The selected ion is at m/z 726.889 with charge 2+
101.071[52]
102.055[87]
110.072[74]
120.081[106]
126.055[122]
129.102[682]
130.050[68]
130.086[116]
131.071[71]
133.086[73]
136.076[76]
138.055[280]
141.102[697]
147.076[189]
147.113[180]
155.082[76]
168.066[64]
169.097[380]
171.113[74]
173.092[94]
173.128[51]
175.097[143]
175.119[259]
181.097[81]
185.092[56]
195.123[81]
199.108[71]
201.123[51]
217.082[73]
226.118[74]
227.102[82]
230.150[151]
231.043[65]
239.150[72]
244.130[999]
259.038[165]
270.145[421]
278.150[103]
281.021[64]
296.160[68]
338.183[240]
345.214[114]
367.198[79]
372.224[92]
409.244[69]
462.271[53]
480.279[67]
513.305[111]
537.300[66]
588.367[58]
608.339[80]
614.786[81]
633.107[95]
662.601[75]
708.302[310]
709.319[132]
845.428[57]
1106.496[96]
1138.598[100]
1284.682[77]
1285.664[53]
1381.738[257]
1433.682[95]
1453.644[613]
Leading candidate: APPTLQAETATKPQ (prob. 99%)
Modifications: none
Elemental formula: C63H105N17O22
Calculated monoisotopic mass: 1451.7620 Da
Share of listed intensity explained: 38%
Bonds covered: 8 of 13
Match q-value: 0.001
Precursor neutral mass: 1451.763 Da
Specificity: one end was not made by the enzyme
Stretches of unproven order: P3-T4, A7-T11
What each peak is: 101.071 (imm(Q)), 102.055 (imm(E)), 130.050 (y1-NH3), 141.102 (a2), 147.076 (y1), 169.097 (b2), 226.118 (y2-H2O), 227.102 (y2-NH3), 244.130 (y2), 278.150 (internal PPT-H2O), 296.160 (internal PPT), 367.198 (b4), 372.224 (y3), 409.244 (internal PPTL), 462.271 (b5-H2O), 480.279 (b5), 537.300 (internal PPTLQ), 608.339 (b6), 845.428 (y8), 1284.682 (y12), 1381.738 (y13)

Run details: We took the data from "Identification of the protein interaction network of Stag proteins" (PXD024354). The sample derives from Homo sapiens. The sample: strain: HCT116 RAD21-mAID-mClover OsTIR1; material: chromatin-bound protein immunoprecipitate. The proteins were cleaved with trypsin. Acquisition was done on Q Exactive. Where isotope peaks gave a fragment's charge, it was converted to its singly charged m/z.